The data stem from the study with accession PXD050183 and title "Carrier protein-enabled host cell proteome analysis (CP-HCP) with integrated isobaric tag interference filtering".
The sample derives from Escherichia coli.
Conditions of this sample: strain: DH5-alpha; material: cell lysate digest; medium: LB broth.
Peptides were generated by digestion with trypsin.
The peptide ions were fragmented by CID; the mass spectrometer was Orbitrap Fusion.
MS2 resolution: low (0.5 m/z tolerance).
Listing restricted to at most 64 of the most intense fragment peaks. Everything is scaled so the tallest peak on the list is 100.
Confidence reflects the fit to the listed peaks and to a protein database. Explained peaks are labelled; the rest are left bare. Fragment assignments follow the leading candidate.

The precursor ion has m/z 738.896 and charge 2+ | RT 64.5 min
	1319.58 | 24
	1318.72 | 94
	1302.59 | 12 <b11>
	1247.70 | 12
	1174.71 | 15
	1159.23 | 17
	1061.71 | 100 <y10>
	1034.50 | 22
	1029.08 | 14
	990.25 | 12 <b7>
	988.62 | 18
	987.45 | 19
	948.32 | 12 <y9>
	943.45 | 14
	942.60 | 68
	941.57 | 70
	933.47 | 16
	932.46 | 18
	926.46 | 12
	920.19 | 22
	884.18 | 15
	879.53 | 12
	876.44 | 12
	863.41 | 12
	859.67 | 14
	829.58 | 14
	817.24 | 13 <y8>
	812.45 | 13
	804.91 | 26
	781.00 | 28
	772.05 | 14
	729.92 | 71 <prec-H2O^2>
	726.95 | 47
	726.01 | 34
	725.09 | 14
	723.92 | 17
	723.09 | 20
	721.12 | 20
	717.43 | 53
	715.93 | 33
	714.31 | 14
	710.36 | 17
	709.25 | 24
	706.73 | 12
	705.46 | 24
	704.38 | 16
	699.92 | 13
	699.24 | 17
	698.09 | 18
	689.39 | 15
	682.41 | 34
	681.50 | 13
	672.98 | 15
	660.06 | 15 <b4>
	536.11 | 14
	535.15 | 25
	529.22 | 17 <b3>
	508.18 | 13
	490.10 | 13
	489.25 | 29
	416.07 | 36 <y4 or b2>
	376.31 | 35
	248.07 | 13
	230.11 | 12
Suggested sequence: (+229.16)-ADLMSWGAIGAR
P(correct): 99%
Other contenders: none found
Mods: a TMT 6/10/11-plex tag on the N-terminus; Monoisotopic mass: 1475.7758 Da; Intensity explained: 19%; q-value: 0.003; From protein: Phospho-2-dehydro-3-deoxyheptonate aldolase, Phe-sensitive (aroG, P0AB92); Taxon: Escherichia coli; Observed mass: 1475.777 Da; Cleavage: one end was not made by the enzyme; Order not shown by the fragments: A1-D2, S5-G7, A8-A11